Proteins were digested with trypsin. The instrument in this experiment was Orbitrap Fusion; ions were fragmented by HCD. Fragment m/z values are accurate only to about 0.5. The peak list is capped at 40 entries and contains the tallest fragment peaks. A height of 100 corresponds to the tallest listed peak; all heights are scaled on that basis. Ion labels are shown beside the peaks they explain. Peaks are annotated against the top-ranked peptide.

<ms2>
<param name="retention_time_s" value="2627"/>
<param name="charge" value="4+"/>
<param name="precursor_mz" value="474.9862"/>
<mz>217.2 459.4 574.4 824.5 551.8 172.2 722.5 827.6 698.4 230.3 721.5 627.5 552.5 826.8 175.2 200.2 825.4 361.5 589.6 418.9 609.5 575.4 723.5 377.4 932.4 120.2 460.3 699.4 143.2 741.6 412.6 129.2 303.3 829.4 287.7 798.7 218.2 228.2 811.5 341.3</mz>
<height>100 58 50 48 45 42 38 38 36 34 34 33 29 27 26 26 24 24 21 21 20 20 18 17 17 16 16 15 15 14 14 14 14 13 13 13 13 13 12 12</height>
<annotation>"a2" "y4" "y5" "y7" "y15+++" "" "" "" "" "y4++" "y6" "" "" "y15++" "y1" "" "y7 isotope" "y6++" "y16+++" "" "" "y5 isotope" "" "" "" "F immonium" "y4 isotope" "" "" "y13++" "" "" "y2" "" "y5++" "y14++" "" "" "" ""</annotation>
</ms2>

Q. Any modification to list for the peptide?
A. No, nothing to report.

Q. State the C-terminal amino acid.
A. Arginine, R.

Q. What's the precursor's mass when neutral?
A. 1895.916 Da [(m/z − 1.00728) × 4].

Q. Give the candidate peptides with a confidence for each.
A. MLGNGRLEAMCFDGVKR
Probability correct: 0.99

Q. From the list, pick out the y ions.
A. y1, y2, y4, y5, y6, y7, y13, y14, y15 and y16.

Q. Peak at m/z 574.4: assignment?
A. m/z 574.4: y5, the last 5 residues (DGVKR), charge 1+.

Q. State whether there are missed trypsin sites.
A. 2, on the C-terminal side of R6 and K16.

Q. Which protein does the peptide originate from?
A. Eukaryotic translation initiation factor 1A, X-chromosomal (Eif1ax, Q8BMJ3), residues 41 to 57.